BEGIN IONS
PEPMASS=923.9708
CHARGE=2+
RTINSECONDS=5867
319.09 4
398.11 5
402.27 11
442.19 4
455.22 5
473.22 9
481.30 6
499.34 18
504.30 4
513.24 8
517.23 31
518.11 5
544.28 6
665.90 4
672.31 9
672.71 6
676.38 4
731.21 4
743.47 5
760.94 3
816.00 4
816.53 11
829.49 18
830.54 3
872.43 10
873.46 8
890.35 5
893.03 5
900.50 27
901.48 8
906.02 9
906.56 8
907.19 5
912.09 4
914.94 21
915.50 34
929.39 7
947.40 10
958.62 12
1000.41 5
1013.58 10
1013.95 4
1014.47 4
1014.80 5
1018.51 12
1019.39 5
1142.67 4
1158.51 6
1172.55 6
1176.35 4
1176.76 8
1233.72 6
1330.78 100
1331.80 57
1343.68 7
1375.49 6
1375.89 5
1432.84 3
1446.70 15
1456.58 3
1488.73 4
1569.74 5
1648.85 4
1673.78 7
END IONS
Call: TPC(cam)GTPGYIAPEVLIMK (99%)
Modified residues: carbamidomethylation on C3
Formula: C83H135N19O24S2
Calculated mass: 1845.9369 Da
Intensity explained: 59%
Bonds covered: 10 of 16
Protein match: Protein kinase domain-containing protein (AB1Y20_019018, A0AB34JT94)
Residues whose order the peaks leave open: T1-P2, G4-T5, P11-V13, M16-K17
Peak identities:
- 398.11: b4-H2O
- 499.34: b5-H2O
- 504.30: y4
- 517.23: b5
- 518.11: b5 M+1
- 665.90: y12(2+)
- 829.49: y7
- 830.54: y7 M+1
- 900.50: y8
- 901.48: y8 M+1
- 914.94: p-H2O(2+)
- 929.39: b9-H2O
- 947.40: b9
- 1000.41: b10-H2O
- 1013.58: y9
- 1018.51: b10
- 1019.39: b10 M+1
- 1176.76: y10
- 1233.72: y11
- 1330.78: y12
- 1331.80: y12 M+1
- 1343.68: b13
- 1488.73: y14
- 1569.74: b15
- 1648.85: y15

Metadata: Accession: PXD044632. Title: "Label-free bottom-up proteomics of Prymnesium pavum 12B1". The material is from Prymnesium parvum. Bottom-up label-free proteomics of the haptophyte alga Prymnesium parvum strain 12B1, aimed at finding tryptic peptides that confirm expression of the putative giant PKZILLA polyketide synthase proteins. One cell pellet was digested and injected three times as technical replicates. Sample details: strain: 12B1; material: lyophilized cell pellet; extract: tryptic peptides (urea/SDS lysate). Digestion enzyme: trypsin. Acquisition details: instrument Orbitrap Fusion, fragmentation CID. Fragments were measured at unit resolution, so match them within 0.5 m/z.